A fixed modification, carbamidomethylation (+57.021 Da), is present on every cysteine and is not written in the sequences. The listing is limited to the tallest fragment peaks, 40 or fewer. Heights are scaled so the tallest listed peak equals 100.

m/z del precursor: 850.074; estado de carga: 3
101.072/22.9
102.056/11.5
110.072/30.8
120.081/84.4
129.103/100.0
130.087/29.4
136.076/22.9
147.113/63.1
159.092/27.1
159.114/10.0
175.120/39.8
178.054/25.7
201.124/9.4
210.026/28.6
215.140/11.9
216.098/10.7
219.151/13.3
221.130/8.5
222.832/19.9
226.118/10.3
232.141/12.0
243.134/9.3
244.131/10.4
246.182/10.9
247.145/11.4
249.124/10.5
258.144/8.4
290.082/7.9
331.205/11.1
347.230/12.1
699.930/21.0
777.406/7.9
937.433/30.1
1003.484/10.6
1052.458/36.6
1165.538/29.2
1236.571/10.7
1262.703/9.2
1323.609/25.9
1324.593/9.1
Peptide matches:
1) [Carbamyl]-QLADHIKFTQSALDCMSVEVGR (90%)
Modifications: carbamylation on the N-terminus | Matched intensity: 40% | Bond coverage: 9 of 21 | Protein: Dynactin subunit 1 (DCTN1, Q14203) | Protein positions: 745-766 | Stretches of unproven order: Q1-Q10, M16-E19
Identified fragments:
120.081 immonium F
175.120 y1
1052.458 y9
110.072 immonium H
937.433 y8
1165.538 y10
1323.609 y12
101.072 immonium Q
232.141 y2
102.056 immonium E
331.205 y3
1236.571 y11
777.406 y7

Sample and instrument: This one is from Homo sapiens. Conditions of this sample: material: colon tissue; method: LC-MS/MS, Q Exactive HF. For these spectra the fragmentation method was HCD.